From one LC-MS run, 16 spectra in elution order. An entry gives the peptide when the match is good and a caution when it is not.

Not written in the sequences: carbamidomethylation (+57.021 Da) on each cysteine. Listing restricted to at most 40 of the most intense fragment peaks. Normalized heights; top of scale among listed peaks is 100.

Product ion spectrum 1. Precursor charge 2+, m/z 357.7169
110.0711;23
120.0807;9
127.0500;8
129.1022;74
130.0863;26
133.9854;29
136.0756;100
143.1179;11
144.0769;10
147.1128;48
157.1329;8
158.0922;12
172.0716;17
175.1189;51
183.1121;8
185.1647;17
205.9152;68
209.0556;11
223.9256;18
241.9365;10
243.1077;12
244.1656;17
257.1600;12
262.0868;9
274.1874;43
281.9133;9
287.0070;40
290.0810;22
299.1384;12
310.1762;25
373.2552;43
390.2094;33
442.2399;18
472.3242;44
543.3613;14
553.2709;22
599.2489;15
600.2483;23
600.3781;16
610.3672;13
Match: NGAVVVR
Match probability: 95%
Modifications: none | Monoisotopic mass: 713.4184 Da | Bond coverage: 6 of 6 | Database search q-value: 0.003
Identified fragments: 144.08 (a2), 158.09 (y1-NH3), 172.07 (b2), 175.12 (y1), 243.11 (b3), 257.16 (y2-NH3), 274.19 (y2), 373.26 (y3), 472.32 (y4), 543.36 (y5), 600.38 (y6)

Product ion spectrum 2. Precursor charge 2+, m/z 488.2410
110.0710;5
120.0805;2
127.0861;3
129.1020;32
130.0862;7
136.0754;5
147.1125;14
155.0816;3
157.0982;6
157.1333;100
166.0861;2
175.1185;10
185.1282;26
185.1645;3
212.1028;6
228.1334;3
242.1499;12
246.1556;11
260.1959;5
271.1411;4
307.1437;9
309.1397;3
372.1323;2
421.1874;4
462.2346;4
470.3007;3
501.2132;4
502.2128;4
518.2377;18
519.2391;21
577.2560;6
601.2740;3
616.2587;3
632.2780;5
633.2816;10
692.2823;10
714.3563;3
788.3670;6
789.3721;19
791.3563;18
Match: AIVDDTDAR
Match probability: 95%
Modifications: none | Monoisotopic mass: 974.4669 Da | Bond coverage: 6 of 8 | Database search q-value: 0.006
Identified fragments: 157.13 (a2), 175.12 (y1), 185.13 (b2), 246.16 (y2), 462.23 (y4), 577.26 (y5), 692.28 (y6), 791.36 (y7)
Probably co-isolated: AIGVNPNCK, 2+, precursor 486.75. Ions: 147.11 (y1), 242.15 (b3), 307.14 (y2), 421.19 (y3), 518.24 (y4), 632.28 (y5), 788.37 (y7)

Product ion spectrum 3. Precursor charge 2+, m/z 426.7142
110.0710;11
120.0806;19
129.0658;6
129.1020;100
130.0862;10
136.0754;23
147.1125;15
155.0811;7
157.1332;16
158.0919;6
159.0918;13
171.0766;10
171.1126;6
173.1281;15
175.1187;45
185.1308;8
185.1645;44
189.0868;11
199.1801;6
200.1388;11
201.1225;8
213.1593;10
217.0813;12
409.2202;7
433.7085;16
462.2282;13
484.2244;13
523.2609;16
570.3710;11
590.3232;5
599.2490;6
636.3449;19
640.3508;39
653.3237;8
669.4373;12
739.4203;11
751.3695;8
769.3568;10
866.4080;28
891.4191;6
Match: TDLNAYR
Match probability: 90%
Modifications: none | Monoisotopic mass: 851.4137 Da | Bond coverage: 5 of 6 | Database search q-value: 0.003
Identified fragments: 136.08 (imm. Y), 158.09 (y1-NH3), 175.12 (y1), 189.09 (a2), 217.08 (b2), 409.22 (y3), 523.26 (y4), 636.34 (y5), 751.37 (y6)

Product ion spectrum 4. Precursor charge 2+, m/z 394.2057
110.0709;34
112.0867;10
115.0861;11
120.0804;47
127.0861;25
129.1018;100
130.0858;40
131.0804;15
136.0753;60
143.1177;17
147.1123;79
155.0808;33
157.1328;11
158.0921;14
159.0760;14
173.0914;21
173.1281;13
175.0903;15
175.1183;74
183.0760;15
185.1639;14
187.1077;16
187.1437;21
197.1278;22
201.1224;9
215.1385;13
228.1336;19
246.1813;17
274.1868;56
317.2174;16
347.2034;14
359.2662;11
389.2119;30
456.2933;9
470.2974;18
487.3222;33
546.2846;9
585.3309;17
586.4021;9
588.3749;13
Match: none found

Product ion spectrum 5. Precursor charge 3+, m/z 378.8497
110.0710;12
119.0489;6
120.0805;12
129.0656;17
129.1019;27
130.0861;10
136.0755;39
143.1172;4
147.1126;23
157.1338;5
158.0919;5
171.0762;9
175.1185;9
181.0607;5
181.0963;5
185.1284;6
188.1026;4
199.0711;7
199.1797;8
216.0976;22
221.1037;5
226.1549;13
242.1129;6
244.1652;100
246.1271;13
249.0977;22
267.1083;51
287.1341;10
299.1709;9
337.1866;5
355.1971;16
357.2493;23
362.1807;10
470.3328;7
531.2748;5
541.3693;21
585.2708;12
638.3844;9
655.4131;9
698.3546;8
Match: no peptide assigned
Part of the spectrum fits: TNALLPK, 2+, precursor 378.73. Ions: 147.11 (y1), 216.10 (b2), 244.17 (y2), 287.13 (b3), 357.25 (y3), 470.33 (y4), 541.37 (y5), 655.41 (y6)

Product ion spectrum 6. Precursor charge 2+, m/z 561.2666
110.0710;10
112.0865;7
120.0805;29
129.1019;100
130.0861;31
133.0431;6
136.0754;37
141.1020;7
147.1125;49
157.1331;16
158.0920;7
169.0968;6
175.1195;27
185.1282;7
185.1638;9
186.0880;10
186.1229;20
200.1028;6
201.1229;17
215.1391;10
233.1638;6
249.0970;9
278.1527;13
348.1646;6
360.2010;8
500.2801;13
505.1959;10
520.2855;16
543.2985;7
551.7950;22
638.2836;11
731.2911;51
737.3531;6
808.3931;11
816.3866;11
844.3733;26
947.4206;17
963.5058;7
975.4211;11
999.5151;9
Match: RMCGPELMK
Match probability: 85%
Modifications: only the fixed ones | Monoisotopic mass: 1120.5191 Da | Bond coverage: 5 of 8 | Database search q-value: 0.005
Identified fragments: 112.09 (imm. R-NH3), 129.10 (y1-H2O), 130.09 (y1-NH3), 133.04 (imm. C(cam)), 147.11 (y1), 278.15 (y2), 505.20 (b4), 520.29 (y4), 731.29 (b6), 816.39 (y7-H2O), 844.37 (b7), 947.42 (y8-H2O), 975.42 (b8)

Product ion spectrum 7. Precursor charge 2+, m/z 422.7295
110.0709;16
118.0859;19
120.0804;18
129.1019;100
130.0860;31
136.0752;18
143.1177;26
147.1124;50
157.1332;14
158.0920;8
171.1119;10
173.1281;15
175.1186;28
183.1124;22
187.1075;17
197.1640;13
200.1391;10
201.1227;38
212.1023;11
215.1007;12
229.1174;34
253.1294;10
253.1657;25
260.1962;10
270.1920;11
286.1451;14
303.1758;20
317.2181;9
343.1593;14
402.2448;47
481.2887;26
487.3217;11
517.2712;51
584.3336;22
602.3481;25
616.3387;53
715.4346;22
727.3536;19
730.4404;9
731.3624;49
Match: LDVDVAGR
Match probability: 98%
Modifications: none | Monoisotopic mass: 843.4450 Da | Bond coverage: 6 of 7 | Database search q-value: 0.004
Identified fragments: 158.09 (y1-NH3), 175.12 (y1), 201.12 (a2), 229.12 (b2), 303.18 (y3), 343.16 (internal-DVAG), 402.24 (y4), 517.27 (y5), 616.34 (y6), 731.36 (y7)

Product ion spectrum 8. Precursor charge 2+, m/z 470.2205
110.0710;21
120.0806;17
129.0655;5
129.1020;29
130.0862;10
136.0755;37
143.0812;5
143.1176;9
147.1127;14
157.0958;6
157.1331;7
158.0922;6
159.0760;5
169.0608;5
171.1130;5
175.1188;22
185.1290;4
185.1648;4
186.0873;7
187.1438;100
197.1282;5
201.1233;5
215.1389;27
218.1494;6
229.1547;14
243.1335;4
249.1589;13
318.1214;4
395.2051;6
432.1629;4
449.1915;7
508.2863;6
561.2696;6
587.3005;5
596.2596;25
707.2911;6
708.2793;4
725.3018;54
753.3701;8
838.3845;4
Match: TLEFNCR
Match probability: 95%
Modifications: only the fixed ones | Monoisotopic mass: 938.4280 Da | Bond coverage: 5 of 6 | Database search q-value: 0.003
Identified fragments: 120.08 (imm. F), 158.09 (y1-NH3), 175.12 (y1), 187.14 (a2), 197.13 (b2-H2O), 215.14 (b2), 243.13 (internal-LE), 318.12 (y2-NH3), 432.16 (y3-NH3), 449.19 (y3), 596.26 (y4), 707.29 (y5-H2O), 708.28 (y5-NH3), 725.30 (y5), 838.38 (y6)

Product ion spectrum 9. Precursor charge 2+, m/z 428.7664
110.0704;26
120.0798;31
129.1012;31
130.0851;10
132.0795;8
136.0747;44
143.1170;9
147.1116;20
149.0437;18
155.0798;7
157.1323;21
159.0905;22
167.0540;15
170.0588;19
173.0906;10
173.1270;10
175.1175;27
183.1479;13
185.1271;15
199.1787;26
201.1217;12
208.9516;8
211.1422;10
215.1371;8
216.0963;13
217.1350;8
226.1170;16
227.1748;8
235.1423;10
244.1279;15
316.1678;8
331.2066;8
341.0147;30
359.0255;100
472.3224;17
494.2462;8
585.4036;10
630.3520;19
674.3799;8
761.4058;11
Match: no confident match

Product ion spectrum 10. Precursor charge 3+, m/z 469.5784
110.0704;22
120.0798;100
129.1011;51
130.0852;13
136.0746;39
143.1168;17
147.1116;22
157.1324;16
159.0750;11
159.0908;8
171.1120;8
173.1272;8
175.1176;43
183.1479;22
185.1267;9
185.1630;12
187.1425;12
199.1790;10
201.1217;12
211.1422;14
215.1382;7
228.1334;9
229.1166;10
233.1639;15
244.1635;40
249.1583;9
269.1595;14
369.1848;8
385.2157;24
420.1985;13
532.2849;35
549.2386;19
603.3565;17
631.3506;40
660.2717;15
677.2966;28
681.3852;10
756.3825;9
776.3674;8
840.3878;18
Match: RLDFVVQEMNR
Match probability: 98%
Modifications: none | Monoisotopic mass: 1405.7136 Da | Bond coverage: 7 of 10 | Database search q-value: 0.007
Identified fragments: 120.08 (imm. F), 175.12 (y1), 201.12 (internal-LD-CO), 228.13 (internal-VQ), 229.12 (internal-LD), 385.22 (b3), 420.20 (y3), 532.28 (b4), 549.24 (y4), 603.36 (a5), 631.35 (b5), 660.27 (y5-NH3), 677.30 (y5), 776.37 (y6)

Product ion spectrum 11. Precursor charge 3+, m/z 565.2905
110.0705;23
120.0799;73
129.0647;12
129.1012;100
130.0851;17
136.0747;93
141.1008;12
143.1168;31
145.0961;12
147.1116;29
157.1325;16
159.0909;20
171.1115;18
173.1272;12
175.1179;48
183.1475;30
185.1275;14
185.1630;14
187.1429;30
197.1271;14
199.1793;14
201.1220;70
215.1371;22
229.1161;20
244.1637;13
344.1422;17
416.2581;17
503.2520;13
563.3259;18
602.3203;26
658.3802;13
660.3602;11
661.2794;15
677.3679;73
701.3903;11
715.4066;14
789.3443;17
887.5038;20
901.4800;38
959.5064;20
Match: ESGNKYQPINFAIGR
Match probability: 90%
Modifications: none | Monoisotopic mass: 1692.8584 Da | Bond coverage: 5 of 14 | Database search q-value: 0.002
Identified fragments: 120.08 (imm. F), 136.07 (imm. Y), 175.12 (y1), 416.26 (y4), 563.33 (y5), 677.37 (y6), 789.34 (b7-H2O), 887.50 (y8)

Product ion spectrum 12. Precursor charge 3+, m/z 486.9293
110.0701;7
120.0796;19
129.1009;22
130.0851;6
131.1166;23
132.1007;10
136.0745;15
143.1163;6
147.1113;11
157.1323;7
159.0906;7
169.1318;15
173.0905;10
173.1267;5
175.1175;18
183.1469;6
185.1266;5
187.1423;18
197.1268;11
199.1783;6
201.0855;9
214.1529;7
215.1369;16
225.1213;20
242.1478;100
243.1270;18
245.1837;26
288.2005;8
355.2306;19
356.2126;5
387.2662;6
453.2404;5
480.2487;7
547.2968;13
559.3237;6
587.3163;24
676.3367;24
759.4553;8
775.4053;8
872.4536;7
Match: no reliable match

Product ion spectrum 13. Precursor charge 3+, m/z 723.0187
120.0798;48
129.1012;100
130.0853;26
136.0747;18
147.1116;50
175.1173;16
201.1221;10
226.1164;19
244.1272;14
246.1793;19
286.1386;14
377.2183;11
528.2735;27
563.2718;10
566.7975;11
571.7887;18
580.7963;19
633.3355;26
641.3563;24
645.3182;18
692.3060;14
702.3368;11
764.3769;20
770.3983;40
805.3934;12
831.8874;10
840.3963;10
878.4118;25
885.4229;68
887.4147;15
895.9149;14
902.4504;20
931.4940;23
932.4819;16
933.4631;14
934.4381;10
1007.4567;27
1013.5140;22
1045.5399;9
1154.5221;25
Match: VQGSSTLLM(+15.99)TDCAPNAQMVK
Match probability: 50%
Identified fragments: 129.10 (y1-H2O), 130.09 (y1-NH3), 147.11 (y1), 246.18 (y2), 377.22 (y3), 770.40 (y7-NH3), 933.46 (b9)

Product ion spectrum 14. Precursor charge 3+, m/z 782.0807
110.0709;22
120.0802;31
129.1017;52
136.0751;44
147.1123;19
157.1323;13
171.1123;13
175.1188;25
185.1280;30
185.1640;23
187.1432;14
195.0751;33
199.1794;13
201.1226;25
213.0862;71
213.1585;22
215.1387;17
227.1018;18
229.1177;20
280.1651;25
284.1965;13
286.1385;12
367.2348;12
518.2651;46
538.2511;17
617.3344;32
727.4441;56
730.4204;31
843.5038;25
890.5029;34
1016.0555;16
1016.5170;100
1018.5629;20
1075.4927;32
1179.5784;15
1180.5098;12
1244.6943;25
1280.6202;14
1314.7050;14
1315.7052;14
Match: no peptide assigned

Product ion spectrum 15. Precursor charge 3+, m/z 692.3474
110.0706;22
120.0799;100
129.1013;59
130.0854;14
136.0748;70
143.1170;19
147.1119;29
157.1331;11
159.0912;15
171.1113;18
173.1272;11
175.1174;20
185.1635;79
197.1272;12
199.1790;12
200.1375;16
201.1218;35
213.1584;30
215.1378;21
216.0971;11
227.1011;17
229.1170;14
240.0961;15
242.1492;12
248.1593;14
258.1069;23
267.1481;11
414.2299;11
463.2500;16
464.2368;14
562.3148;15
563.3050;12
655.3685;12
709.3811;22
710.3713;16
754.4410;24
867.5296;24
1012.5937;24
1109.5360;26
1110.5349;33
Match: none found

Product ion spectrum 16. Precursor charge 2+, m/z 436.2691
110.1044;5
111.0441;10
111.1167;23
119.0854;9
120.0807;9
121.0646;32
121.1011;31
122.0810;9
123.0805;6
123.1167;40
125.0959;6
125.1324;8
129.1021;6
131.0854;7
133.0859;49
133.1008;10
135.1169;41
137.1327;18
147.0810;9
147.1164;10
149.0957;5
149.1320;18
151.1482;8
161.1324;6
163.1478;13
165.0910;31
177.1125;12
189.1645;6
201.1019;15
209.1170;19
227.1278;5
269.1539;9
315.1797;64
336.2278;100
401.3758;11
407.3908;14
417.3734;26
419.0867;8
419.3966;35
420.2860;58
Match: not identified

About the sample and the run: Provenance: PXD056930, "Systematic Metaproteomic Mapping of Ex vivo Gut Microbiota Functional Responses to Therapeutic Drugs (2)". Conditions of this sample: organism: human gut metagenome; material: feces (ex vivo cultured gut microbiota). The sample was digested using trypsin. How were the spectra acquired? On Orbitrap Exploris 480, using HCD.